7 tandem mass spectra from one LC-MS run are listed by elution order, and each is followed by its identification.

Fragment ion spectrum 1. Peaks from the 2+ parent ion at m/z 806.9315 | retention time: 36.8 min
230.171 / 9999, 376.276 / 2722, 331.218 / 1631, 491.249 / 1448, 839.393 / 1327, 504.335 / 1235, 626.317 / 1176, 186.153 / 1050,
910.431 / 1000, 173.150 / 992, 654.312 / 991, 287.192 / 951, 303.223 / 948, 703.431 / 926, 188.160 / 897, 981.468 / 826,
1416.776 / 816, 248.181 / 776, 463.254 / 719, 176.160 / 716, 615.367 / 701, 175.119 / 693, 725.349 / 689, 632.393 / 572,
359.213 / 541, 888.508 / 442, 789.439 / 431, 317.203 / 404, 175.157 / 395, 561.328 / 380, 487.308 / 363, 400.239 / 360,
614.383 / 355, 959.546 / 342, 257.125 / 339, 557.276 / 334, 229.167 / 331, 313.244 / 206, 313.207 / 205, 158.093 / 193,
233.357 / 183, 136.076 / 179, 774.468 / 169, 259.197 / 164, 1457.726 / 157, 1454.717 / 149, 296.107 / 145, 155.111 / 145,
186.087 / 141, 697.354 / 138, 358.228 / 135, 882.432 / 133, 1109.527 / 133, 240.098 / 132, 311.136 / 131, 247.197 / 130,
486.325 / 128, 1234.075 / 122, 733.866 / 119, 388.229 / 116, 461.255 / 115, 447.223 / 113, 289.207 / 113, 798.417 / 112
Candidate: [TMT6plex]-TC[Carbamidomethyl]YANAAQQK[TMT6plex], 0.99
Matched intensity: 70%; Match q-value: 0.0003
Peaks accounted for: 376.276 is y1+ | 504.335 is y2+ | 632.393 is y3+ | 703.431 is y4+ | 774.468 is y5+ | 888.508 is y6+ | 959.546 is y7+ | 331.218 is b1+ | 491.249 is b2+ | 654.312 is b3+ | 725.349 is b4+ | 839.393 is b5+ | 910.431 is b6+ | 981.468 is b7+ | 1109.527 is b8+ | 486.325 is y2-H2O+ | 487.308 is y2-NH3+ | 614.383 is y3-H2O+ | 615.367 is y3-NH3+ | 303.223 is a1+ | 463.254 is a2+ | 626.317 is a3+ | 697.354 is a4+ | 882.432 is a6+ | 798.417 is precursor-NH3++ | 158.093 is AN-CO internal | 186.087 is AN internal | 257.125 is QQ internal | 136.076 is imm(Y) | 230.171 is cleaved tag

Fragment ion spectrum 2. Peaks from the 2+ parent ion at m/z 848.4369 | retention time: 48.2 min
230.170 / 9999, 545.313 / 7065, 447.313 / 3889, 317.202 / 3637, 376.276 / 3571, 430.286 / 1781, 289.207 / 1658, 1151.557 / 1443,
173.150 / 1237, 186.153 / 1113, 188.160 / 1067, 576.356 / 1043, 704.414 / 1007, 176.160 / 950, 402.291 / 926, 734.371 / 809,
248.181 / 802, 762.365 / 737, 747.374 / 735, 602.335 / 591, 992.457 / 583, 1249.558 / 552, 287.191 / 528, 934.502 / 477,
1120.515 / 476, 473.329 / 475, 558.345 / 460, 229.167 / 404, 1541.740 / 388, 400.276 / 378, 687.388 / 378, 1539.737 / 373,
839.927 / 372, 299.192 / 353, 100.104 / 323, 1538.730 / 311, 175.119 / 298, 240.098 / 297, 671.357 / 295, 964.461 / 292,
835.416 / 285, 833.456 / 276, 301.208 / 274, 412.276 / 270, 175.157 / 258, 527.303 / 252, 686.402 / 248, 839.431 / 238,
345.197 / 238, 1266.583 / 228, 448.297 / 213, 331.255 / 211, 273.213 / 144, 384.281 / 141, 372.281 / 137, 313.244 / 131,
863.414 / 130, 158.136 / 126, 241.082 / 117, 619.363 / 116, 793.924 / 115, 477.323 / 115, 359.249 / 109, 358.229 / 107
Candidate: [TMT6plex]-SLDGC[Carbamidomethyl]TEQEAK[TMT6plex], 0.99
Matched intensity: 77%; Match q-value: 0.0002
Peaks accounted for: 376.276 is y1+ | 447.313 is y2+ | 576.356 is y3+ | 704.414 is y4+ | 833.456 is y5+ | 934.502 is y6+ | 1151.557 is y8+ | 1266.583 is y9+ | 317.202 is b1+ | 430.286 is b2+ | 545.313 is b3+ | 602.335 is b4+ | 762.365 is b5+ | 863.414 is b6+ | 992.457 is b7+ | 1120.515 is b8+ | 1249.558 is b9+ | 359.249 is y1-NH3+ | 558.345 is y3-H2O+ | 686.402 is y4-H2O+ | 687.388 is y4-NH3+ | 412.276 is b2-H2O+ | 527.303 is b3-H2O+ | 289.207 is a1+ | 402.291 is a2+ | 734.371 is a5+ | 835.416 is a6+ | 964.461 is a7+ | 839.431 is precursor-H2O++ | 839.927 is precursor-NH3++ | 230.170 is cleaved tag

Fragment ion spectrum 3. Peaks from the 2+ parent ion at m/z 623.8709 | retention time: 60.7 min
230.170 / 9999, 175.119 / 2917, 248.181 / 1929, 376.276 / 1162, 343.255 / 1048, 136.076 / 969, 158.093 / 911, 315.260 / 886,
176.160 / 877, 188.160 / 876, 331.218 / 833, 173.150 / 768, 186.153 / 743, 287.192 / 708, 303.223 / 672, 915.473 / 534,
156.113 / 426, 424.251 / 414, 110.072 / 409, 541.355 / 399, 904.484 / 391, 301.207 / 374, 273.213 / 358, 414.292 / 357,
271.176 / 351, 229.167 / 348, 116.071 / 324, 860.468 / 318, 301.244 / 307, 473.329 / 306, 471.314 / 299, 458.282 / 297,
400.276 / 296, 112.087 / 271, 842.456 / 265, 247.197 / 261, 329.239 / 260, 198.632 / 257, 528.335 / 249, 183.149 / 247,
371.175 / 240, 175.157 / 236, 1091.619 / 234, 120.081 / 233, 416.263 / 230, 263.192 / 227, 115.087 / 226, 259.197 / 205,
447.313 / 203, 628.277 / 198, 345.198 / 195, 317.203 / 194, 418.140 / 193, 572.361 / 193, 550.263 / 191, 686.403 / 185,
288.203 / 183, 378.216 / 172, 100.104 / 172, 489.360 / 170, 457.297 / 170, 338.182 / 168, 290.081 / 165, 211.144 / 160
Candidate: [TMT6plex]-LAGTNSSVIR, 0.99
Matched intensity: 48%; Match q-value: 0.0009
Peaks accounted for: 175.119 is y1+ | 288.203 is y2+ | 904.484 is y9+ | 343.255 is b1+ | 414.292 is b2+ | 471.314 is b3+ | 572.361 is b4+ | 686.403 is b5+ | 860.468 is b7+ | 158.093 is y1-NH3+ | 271.176 is y2-NH3+ | 842.456 is b7-H2O+ | 315.260 is a1+ | 112.087 is imm(R-NH3) | 230.170 is cleaved tag

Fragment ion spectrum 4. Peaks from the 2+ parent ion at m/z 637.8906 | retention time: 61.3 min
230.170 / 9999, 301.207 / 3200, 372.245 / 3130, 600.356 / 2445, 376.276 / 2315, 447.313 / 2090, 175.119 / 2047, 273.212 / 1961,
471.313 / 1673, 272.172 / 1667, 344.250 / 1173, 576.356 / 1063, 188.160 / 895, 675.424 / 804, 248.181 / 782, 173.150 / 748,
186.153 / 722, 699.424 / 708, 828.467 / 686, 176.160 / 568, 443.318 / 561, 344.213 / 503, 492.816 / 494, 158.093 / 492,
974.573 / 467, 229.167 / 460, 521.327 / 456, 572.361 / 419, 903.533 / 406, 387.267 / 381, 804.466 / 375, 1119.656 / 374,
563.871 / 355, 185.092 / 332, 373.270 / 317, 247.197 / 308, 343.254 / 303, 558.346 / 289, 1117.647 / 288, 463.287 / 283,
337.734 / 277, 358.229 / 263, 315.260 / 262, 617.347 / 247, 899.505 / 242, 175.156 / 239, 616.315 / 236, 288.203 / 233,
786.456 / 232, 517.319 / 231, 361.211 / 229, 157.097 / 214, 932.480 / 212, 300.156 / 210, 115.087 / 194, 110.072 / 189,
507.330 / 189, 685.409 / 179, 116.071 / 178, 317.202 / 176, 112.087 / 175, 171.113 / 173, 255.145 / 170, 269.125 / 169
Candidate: [TMT6plex]-AAVEVEAK[TMT6plex], 0.99
Matched intensity: 67%; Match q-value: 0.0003
Peaks accounted for: 376.276 is y1+ | 447.313 is y2+ | 576.356 is y3+ | 675.424 is y4+ | 804.466 is y5+ | 903.533 is y6+ | 974.573 is y7+ | 301.207 is b1+ | 372.245 is b2+ | 471.313 is b3+ | 600.356 is b4+ | 699.424 is b5+ | 828.467 is b6+ | 899.505 is b7+ | 558.346 is y3-H2O+ | 786.456 is y5-H2O+ | 273.212 is a1+ | 344.250 is a2+ | 443.318 is a3+ | 572.361 is a4+ | 171.113 is AV internal | 300.156 is AVE internal | 230.170 is cleaved tag

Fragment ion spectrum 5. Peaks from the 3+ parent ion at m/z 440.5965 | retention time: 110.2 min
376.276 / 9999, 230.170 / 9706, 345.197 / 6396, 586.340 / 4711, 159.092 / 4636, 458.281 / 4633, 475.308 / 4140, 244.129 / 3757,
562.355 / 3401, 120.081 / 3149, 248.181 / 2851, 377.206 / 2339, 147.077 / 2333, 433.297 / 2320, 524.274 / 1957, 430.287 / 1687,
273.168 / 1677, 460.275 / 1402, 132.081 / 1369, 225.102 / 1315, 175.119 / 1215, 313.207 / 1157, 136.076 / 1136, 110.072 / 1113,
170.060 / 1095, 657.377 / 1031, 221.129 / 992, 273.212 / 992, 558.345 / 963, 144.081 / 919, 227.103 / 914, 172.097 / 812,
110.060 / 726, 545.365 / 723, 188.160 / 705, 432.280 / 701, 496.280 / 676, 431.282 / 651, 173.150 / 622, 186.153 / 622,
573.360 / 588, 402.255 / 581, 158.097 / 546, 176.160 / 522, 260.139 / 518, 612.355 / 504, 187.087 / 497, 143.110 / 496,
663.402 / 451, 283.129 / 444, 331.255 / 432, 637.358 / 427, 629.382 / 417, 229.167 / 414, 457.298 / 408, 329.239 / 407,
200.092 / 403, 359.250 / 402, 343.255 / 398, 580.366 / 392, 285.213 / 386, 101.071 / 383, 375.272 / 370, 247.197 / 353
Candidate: [TMT6plex]-DLQATWK[TMT6plex], 0.98
Matched intensity: 49%; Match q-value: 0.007
Peaks accounted for: 376.276 is y1+ | 562.355 is y2+ | 663.402 is y3+ | 345.197 is b1+ | 458.281 is b2+ | 586.340 is b3+ | 657.377 is b4+ | 359.250 is y1-NH3+ | 273.168 is y2-NH3++ | 430.287 is a2+ | 558.345 is a3+ | 629.382 is a4+ | 101.071 is imm(Q) | 159.092 is imm(W) | 230.170 is cleaved tag

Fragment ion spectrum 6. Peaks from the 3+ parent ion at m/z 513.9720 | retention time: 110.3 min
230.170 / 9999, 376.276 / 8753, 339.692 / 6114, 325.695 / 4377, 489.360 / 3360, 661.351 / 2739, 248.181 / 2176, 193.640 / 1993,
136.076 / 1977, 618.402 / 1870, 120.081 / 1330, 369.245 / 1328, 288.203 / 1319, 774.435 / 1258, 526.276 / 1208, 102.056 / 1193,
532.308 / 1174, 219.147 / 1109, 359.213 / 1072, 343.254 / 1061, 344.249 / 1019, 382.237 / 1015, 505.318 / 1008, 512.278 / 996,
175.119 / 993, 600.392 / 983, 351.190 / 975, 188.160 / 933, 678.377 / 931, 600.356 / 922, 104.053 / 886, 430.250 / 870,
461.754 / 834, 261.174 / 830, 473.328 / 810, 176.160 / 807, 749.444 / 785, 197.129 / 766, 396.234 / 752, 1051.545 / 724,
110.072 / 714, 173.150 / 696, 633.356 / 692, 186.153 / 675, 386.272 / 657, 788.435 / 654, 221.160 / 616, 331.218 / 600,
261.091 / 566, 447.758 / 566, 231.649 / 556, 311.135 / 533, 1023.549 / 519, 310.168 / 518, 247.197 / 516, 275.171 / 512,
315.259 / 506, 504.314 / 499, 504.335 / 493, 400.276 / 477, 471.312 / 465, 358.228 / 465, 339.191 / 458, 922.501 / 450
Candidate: [TMT6plex]-RYEIMEIK[TMT6plex], 0.99
Matched intensity: 58%; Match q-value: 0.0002
Peaks accounted for: 376.276 is y1+ | 489.360 is y2+ | 618.402 is y3+ | 749.444 is y4+ | 386.272 is b1+ | 193.640 is b1++ | 275.171 is b2++ | 678.377 is b3+ | 339.692 is b3++ | 396.234 is b4++ | 922.501 is b5+ | 461.754 is b5++ | 1051.545 is b6+ | 526.276 is b6++ | 600.392 is y3-H2O+ | 532.308 is b2-NH3+ | 661.351 is b3-NH3+ | 774.435 is b4-NH3+ | 1023.549 is a6+ | 261.091 is ME internal | 102.056 is imm(E) | 104.053 is imm(M) | 136.076 is imm(Y) | 230.170 is cleaved tag

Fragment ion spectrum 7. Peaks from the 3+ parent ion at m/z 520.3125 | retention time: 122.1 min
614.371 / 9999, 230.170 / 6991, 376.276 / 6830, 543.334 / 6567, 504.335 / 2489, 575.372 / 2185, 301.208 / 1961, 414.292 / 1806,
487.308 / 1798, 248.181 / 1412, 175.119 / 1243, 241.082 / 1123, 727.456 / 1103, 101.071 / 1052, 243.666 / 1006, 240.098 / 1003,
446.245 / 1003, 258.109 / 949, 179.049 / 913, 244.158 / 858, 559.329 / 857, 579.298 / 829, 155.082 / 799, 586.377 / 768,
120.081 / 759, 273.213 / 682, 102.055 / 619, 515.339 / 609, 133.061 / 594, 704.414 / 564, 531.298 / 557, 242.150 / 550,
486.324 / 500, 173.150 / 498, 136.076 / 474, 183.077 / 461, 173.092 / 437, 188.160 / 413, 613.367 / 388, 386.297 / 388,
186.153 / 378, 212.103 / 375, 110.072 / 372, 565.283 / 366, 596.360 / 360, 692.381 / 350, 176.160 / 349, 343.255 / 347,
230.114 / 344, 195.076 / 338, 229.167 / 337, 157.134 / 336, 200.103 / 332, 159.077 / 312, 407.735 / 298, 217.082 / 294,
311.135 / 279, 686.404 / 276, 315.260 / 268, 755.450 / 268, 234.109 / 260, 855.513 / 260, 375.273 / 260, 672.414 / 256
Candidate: [TMT6plex]-ALEALQEAQK[TMT6plex], 0.99
Matched intensity: 73%; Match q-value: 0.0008
Peaks accounted for: 376.276 is y1+ | 504.335 is y2+ | 575.372 is y3+ | 704.414 is y4+ | 301.208 is b1+ | 414.292 is b2+ | 543.334 is b3+ | 614.371 is b4+ | 727.456 is b5+ | 855.513 is b6+ | 486.324 is y2-H2O+ | 487.308 is y2-NH3+ | 244.158 is y2-NH3++ | 686.404 is y4-H2O+ | 407.735 is y5-H2O++ | 596.360 is b4-H2O+ | 273.213 is a1+ | 386.297 is a2+ | 515.339 is a3+ | 586.377 is a4+ | 200.103 is AQ internal | 230.114 is QE-CO internal | 240.098 is QE-H2O internal | 242.150 is LQ internal | 258.109 is QE internal | 101.071 is imm(Q) | 102.055 is imm(E) | 230.170 is cleaved tag

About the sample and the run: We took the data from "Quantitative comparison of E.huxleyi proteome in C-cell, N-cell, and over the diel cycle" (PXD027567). The sample material stems from Emiliania huxleyi. Protein cleavage by trypsin. MS instrument: Q Exactive HF | fragmentation: HCD.